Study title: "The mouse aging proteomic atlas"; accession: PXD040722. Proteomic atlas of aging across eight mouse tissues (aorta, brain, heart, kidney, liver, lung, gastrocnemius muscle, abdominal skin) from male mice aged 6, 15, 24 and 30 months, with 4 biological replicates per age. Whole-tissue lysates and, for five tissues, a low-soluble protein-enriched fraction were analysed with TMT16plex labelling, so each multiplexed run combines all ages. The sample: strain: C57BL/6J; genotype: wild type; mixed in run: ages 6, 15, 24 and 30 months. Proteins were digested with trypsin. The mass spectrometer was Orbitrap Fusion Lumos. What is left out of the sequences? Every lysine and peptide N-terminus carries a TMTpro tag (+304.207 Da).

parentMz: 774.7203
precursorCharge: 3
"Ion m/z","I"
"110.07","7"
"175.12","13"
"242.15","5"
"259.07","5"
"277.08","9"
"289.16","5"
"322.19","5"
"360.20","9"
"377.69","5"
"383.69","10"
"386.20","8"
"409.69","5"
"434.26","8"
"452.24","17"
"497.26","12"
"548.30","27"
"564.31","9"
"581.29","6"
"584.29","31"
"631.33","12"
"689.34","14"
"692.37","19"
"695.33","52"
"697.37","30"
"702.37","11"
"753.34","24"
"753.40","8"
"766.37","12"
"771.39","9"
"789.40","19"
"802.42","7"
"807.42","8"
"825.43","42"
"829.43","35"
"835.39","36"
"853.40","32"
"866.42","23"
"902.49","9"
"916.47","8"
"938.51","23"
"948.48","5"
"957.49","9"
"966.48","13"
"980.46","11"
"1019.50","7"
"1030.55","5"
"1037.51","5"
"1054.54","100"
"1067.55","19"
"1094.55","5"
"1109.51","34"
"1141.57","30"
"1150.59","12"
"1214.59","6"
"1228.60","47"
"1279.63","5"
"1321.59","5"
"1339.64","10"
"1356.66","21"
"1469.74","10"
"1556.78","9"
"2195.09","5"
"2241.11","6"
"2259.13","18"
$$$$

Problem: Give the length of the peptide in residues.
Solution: 17 residues.

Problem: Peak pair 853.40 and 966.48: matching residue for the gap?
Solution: The distance between the peaks is 113.08, which fits the residue mass of leucine or isoleucine (L/I), 113.08.

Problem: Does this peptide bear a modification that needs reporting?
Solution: Yes, this peptide carries oxidation on M3.

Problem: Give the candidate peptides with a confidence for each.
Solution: ENM(ox)ASLQSSPQHQELFR
Assignment confidence: 99%
Could also be: none close

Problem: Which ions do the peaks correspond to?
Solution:
y8 1054.54
b3 695.33
y10 1228.60
b5-H2O 835.39
y6 829.43
b5 853.40
y9 1141.57
b2 548.30
y11 1356.66
y5 692.37
b5-CH4SO 789.40
b6 966.48
y1 175.12
b4 766.37
b3-CH4SO 631.33
b4-CH4SO 702.37
y11-NH3 1339.64
y12 1469.74
y4 564.31
y13 1556.78
y7 957.49
b6-CH4SO 902.49
b1 434.26
immonium H 110.07
internal LQ 242.15
b6-H2O 948.48
y2 322.19
b7-CH4SO 1030.55
y8-NH3 1037.51
b7 1094.55

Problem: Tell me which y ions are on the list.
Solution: y1, y2, y4, y5, y6, y7, y8, y9, y10, y11, y12 and y13.

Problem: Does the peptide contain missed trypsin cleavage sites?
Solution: Missed sites: 0.